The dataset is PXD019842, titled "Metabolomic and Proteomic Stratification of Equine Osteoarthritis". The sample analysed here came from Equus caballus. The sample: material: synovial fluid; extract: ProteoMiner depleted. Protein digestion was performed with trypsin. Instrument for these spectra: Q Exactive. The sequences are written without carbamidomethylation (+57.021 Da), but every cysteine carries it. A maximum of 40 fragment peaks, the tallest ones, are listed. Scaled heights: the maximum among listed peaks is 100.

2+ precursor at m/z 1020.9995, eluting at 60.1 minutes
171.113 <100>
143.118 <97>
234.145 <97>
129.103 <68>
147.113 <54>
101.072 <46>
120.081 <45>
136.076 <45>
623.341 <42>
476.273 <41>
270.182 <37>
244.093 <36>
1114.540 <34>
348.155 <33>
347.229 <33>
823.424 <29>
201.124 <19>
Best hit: GIVDQSQQAYQEAFEISK - 0.99
PTMs: none | Chemical formula: C89H137N23O32 | Precursor error: +2.2 ppm | Share of listed intensity explained: 100% | Bonds covered: 9 of 17 | Species: Equus caballus | Neutral mass: 2039.984 Da | Order not fixed by the main ion series: G1-I2, D4-A9, Y10-Q11, E12-A13
Peaks accounted for: immonium Q = 101.072, immonium F = 120.081, y1-H2O = 129.103, immonium Y = 136.076, a2 = 143.118, y1 = 147.113, b2 = 171.113, internal-IS = 201.124, y2 = 234.145, internal-DQ = 244.093, b3 = 270.182, y3 = 347.229, internal-EAF = 348.155, y4 = 476.273, y5 = 623.341, y7 = 823.424, y9 = 1114.540